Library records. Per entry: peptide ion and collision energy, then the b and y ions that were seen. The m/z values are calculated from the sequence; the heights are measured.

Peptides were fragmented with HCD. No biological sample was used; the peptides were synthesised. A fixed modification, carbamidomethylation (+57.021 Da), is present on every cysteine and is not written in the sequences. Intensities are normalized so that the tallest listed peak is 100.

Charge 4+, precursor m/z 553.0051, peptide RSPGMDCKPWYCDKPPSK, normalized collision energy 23
147.113 [10] y1+ / 244.140 [5] b2+ / 278.676 [6] y5++ / 336.190 [3] y6++ / 398.215 [13] b4+ /
416.205 [4] y7++ / 426.538 [5] y10+++ / 428.250 [9] y4+ / 466.707 [6] b8++ / 469.236 [5] y11+++ /
515.234 [5] b9++ / 522.579 [100] y12+++ / 529.255 [14] b5+ / 560.922 [7] y13+++ / 608.273 [13] b10++ /
639.303 [42] y10++ / 644.282 [41] b6+ / 655.960 [5] y16+++ / 688.303 [21] b17+++ / 689.805 [6] b11++ /
703.350 [6] y11++ / 783.366 [5] y12++ / 804.313 [10] b7+ / 827.334 [8] b13++ / 840.879 [5] y13++

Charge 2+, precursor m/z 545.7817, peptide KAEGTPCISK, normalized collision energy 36
147.113 [22] y1+ / 200.139 [12] b2+ / 234.145 [49] y2+ / 292.656 [3] b6++ / 302.660 [1] y5++ /
329.182 [6] b3+ / 347.229 [15] y3+ / 386.203 [1] b4+ / 472.729 [1] b9++ / 487.251 [23] b5+ /
507.260 [9] y4+ / 584.304 [6] b6+ / 604.312 [100] y5+ / 705.360 [9] y6+ / 744.334 [28] b7+ /
762.381 [29] y7+ / 857.419 [9] b8+ / 891.424 [40] y8+ / 944.451 [12] b9+ / 962.461 [61] y9+

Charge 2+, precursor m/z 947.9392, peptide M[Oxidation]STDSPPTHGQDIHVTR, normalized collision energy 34
175.119 [13] y1+ / 235.075 [9] b2+ / 276.167 [12] y2+ / 375.235 [9] y3+ / 451.149 [5] b4+ /
512.294 [18] y4+ / 531.776 [6] y9++ / 538.181 [5] b5+ / 582.299 [4] y10++ / 625.378 [33] y5+ /
630.826 [10] y11++ / 679.352 [100] y12++ / 722.868 [30] y13++ / 740.405 [7] y6+ / 780.382 [4] y14++ /
830.906 [3] y15++ / 860.883 [3] b16++ / 868.464 [5] y7+ / 925.485 [39] y8+ / 1062.544 [22] y9+ /
1163.592 [10] y10+ / 1260.644 [38] y11+ / 1357.697 [30] y12+ / 1444.729 [3] y13+

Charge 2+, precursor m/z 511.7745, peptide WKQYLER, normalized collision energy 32
175.119 [14] y1+ / 304.162 [4] y2+ / 315.182 [8] b2+ / 354.687 [1] y5++ / 360.197 [1] b5++ /
417.246 [8] y3+ / 418.735 [17] y6++ / 443.240 [7] b3+ / 580.309 [35] y4+ / 606.303 [1] b4+ /
708.367 [100] y5+ / 836.462 [20] y6+

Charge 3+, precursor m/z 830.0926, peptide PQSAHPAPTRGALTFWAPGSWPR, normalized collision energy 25
175.119 [6] y1+ / 226.119 [14] b2+ / 313.151 [5] b3+ / 350.182 [5] y6++ / 384.188 [10] b4+ /
521.247 [45] b5+ / 642.844 [6] b13++ / 693.368 [6] b14++ / 699.357 [22] y6+ / 766.902 [11] b15++ /
770.394 [10] y7+ / 859.942 [5] b16++ / 895.460 [23] b17++ / 900.471 [7] y16++ / 935.989 [6] y17++ /
956.474 [7] y8+ / 984.516 [100] y18++ / 1053.045 [24] y19++ / 1088.564 [5] y20++ / 1132.080 [17] y21++

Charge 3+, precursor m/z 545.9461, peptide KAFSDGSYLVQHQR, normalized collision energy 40
175.119 [100] y1+ / 200.139 [13] b2+ / 220.622 [7] y3++ / 303.178 [37] y2+ / 334.185 [7] y5++ /
434.240 [9] b4+ / 440.236 [83] y3+ / 568.295 [80] y4+ / 667.363 [67] y5+ / 693.320 [22] b7+ /
780.448 [34] y6+ / 856.384 [18] b8+ / 943.511 [14] y7+ / 969.468 [10] b9+